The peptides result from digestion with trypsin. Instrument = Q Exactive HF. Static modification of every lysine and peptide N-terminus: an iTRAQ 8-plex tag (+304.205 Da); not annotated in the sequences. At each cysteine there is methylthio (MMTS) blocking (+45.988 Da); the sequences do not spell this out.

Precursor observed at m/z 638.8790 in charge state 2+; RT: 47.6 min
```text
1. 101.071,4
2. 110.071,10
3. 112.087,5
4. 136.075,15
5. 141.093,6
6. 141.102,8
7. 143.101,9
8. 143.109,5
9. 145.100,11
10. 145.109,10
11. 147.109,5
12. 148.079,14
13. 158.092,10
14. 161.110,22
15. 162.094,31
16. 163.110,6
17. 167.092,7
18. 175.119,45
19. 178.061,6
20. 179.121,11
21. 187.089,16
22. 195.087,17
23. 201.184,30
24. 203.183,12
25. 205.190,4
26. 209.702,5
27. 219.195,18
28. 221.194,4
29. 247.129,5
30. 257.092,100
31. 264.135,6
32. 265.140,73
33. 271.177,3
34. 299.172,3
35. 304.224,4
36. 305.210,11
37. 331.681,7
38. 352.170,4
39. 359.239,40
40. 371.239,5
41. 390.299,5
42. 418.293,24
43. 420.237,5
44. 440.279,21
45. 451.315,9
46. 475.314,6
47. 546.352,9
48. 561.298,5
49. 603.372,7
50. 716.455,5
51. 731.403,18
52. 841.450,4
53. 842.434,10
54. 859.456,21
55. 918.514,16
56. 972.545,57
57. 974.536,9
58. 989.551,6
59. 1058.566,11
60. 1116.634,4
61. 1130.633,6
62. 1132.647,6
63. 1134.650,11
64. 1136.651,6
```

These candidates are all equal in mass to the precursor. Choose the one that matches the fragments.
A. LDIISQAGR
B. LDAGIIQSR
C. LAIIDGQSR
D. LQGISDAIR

LQGISDAIR (D). Ion types: b and y; matched: 3 for A, 3 for B, 3 for C and 11 for D.

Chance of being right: 99%
Peak labels: {"Q immonium": 101.071, "R-NH3 immonium": 112.087, "y1-NH3": 158.092, "y1": 175.119, "y2-NH3": 271.177, "internal QGI": 299.172, "cleaved tag": 305.210, "y3": 359.239, "a1": 390.299, "b1": 418.293, "b2": 546.352, "y5": 561.298, "b3": 603.372, "b4": 716.455, "y7": 731.403, "y8-H2O": 841.450, "y8-NH3": 842.434, "y8": 859.456, "b6": 918.514, "b7": 989.551}